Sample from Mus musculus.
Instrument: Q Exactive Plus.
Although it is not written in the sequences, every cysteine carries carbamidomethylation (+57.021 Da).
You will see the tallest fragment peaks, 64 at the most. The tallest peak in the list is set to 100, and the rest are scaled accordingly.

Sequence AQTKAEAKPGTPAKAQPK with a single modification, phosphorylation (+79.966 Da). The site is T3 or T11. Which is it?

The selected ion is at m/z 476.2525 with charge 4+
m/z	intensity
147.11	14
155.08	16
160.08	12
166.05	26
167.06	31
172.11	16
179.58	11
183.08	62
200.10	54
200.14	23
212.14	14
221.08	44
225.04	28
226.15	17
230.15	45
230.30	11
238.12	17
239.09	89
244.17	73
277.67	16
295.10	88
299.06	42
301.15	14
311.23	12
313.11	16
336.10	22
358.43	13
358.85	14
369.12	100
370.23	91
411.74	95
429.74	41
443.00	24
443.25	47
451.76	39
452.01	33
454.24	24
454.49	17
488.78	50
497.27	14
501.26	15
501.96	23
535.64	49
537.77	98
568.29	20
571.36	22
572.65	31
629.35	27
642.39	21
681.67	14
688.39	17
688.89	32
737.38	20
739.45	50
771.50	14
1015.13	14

The evidence from y10+++ at 358.85, y10++ at 537.77 and y14++ at 737.38 fits T11 and not T3. The site is T11, that is, AQTKAEAKPGT[Phospho]PAKAQPK.

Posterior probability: 0.99
Peak assignments: 147.11 (y1), 244.17 (y2), 443.25 (y4), 571.36 (y5), 642.39 (y6), 739.45 (y7), 370.23 (y7++), 537.77 (y10++), 358.85 (y10+++), 737.38 (y14++), 568.29 (y16+++), 200.10 (b2), 301.15 (b3), 226.15 (y2-H2O), 277.67 (y5-NH3++), 411.74 (y8-H3PO4++), 488.78 (y10-H3PO4++), 688.39 (y14-H3PO4++), 183.08 (b2-NH3), 172.11 (a2), 451.76 (prec-H3PO4++++), 155.08 (int. PG), 200.14 (int. KA), 212.14 (int. TK-H2O), 230.15 (int. TK), 336.10 (int. PGT[Phospho]), 452.01 (prec-H3PO4++++ isotope)